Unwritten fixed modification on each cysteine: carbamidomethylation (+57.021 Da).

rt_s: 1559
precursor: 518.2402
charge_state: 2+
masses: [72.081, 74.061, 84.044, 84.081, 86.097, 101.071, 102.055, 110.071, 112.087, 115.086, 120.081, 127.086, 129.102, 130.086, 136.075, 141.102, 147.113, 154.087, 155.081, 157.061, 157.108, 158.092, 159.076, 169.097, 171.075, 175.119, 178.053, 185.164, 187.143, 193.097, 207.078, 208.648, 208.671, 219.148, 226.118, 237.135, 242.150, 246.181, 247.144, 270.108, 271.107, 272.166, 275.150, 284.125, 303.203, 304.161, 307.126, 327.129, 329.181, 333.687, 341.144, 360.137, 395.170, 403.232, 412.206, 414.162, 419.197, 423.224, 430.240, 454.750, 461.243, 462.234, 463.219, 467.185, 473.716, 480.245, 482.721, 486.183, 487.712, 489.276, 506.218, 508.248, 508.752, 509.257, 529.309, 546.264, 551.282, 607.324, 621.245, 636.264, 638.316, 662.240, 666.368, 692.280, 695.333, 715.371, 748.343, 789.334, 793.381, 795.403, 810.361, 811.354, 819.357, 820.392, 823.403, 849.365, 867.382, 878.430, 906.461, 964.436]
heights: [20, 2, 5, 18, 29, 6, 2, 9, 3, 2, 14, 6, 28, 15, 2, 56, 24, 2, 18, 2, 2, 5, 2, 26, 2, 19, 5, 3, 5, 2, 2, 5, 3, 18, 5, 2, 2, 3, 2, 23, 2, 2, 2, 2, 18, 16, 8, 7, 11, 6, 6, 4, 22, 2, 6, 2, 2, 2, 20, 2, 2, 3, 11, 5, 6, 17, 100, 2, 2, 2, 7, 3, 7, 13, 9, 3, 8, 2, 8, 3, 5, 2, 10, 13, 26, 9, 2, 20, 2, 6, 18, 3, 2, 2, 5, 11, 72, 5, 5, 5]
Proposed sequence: FVPADSDER 99%
PTMs: none
Molecular formula: C44H66N12O17
Error: -1.0 ppm
Bond coverage: 6 of 8
Protein match: 6-phosphogluconolactonase (pgl, A0A9R0U877)
Taxon: Amycolatopsis mediterranei
Measured neutral mass: 1034.466 Da
Stretches of unproven order: F1-V2, S6-D7
Fragment ions:
y_1 175.119
y_2 304.161
y_4 506.218
y_5 621.245
y_6 692.280
y_7 789.334
y_7++ 395.170
b_2 247.144
y_1-H2O 157.108
y_1-NH3 158.092
a_2 219.148
Imm-V 72.081
Imm-E-H2O 84.044
Imm-E 102.055
Imm-R-NH3 112.087
Imm-F 120.081

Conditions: Sampled organism(s): Amycolatopsis mediterranei S699. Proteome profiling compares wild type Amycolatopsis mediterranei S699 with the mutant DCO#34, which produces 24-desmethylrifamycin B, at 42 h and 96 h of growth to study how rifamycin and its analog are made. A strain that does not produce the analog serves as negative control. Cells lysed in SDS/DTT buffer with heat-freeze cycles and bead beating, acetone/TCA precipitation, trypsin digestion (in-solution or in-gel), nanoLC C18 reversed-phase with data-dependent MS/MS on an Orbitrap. Enzyme used for proteolysis: trypsin. For these measurements the instrument was Q Exactive.